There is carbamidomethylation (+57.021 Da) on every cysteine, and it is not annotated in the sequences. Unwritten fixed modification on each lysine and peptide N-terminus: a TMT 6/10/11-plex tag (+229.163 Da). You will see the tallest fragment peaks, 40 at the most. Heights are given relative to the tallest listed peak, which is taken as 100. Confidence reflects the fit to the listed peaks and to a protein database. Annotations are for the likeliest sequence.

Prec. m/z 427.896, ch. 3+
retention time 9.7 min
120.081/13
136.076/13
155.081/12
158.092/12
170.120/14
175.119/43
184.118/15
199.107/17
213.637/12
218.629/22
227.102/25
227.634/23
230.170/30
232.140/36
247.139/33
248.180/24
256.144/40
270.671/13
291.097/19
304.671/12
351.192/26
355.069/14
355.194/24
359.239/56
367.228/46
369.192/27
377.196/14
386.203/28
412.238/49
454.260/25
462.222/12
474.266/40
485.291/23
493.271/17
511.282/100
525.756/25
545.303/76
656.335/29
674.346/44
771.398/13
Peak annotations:
| m/z | ion |
|---|---|
| 155.08 | internal-GP |
| 158.09 | y1-NH3 |
| 175.12 | y1 |
| 184.12 | b1^2+ |
| 199.11 | internal-PE-CO |
| 218.63 | b2-H2O^2+ |
| 227.10 | internal-PE |
| 227.63 | b2^2+ |
| 230.17 | whole tag |
| 247.14 | b3-H2O^2+ |
| 256.14 | b3^2+ |
| 304.67 | b4^2+ |
| 359.24 | y3 |
| 367.23 | b1 |
| 369.19 | b5^2+ |
| 377.20 | y7-H2O^2+ |
| 386.20 | y7^2+ |
| 454.26 | b2 |
| 462.22 | b7^2+ |
| 474.27 | y4 |
| 493.27 | b3-H2O |
| 511.28 | b3 |
| 545.30 | y5 |
| 656.34 | y6-H2O |
| 674.35 | y6 |
| 771.40 | y7 |
Proposed sequence: HSGPEADAIR
Confidence in the match: high
Close rivals: -
Chemical formula: C51[13C]4H89N16[15N]O18 | Matched intensity: 73% | Neutral mass: 1280.666 Da | Residues whose order the peaks leave open: A8-I9

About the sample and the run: The sample originates from Oceanidesulfovibrio marinus. The digesting enzyme was trypsin. Mass spectrometer Q Exactive Plus, fragmentation HCD.